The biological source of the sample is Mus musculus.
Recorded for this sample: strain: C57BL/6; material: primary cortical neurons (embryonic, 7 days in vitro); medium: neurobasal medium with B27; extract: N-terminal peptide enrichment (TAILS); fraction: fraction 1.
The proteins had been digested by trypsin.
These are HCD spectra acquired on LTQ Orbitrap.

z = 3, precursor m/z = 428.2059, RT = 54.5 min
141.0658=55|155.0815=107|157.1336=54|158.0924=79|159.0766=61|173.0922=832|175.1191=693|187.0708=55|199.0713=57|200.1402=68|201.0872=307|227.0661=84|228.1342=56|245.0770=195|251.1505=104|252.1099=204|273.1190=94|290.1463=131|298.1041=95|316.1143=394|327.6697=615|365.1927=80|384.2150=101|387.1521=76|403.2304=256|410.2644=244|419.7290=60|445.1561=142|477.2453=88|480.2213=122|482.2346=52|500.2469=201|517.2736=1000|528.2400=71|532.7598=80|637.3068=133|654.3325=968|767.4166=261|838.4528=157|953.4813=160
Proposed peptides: unassigned